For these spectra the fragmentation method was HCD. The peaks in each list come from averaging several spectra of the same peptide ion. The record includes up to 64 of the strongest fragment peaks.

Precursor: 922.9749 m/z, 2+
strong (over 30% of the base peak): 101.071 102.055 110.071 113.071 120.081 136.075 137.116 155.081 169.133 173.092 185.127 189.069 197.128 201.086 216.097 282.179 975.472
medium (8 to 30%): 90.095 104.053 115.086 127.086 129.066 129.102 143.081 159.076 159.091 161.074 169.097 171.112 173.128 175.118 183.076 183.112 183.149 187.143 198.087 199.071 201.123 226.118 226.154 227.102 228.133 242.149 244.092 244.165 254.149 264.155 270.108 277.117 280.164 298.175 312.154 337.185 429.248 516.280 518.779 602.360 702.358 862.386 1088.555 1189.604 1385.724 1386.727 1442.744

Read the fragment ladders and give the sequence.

At charge 2+, a precursor m/z of 922.9749 gives a neutral mass of 1843.935 Da.

y series read C-terminus first; origin at water plus a proton (19.018):
y1 185.127: +166.109 = R(+10.01)
y2 282.179: +97.052 = P
y3 429.248: +147.069 = F
y4 516.280: +87.032 = S
y5 702.358: +186.078 = W
y 862.386: +160.028 = a gap that may be C + G (this step gives no order)
y 975.472: +113.086 = L/I
y 1088.555: +113.083 = L/I
y 1189.604: +101.049 = T
y 1385.724: +196.120 = a gap that may be P + V (this step gives no order)
y 1442.744: +57.020 = G
From the last y ion to the intact peptide (MH+): 402.20 = unidentified residues

That gives [gap 402.20]G[gap 196.120]TLL[gap 160.028]WSFPR[Label:13C(6)15N(4)]; these steps do not settle the rest. L stands for leucine or isoleucine, which have the same mass.

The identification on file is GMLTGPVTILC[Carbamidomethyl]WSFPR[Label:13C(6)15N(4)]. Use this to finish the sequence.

GMLT accounts for the 402.20 gap (calc. 402.194).
PV accounts for the 196.120 gap (calc. 196.121).
C[Carbamidomethyl] accounts for the 160.028 gap (calc. 160.031).
Peptide mass: 1843.935 Da (calculated).

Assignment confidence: secure
Marked peaks:
104.053	immonium M
120.081	immonium F
159.091	immonium W
161.074	a2
185.127	y1
189.069	b2
254.149	int. GPV
280.164	int. PVT-H2O
282.179	y2
298.175	int. PVT
429.248	y3
516.280	y4
702.358	y5
862.386	y6
975.472	y7
1088.555	y8
1189.604	y9
1385.724	y11
1386.727	y11 13C
1442.744	y12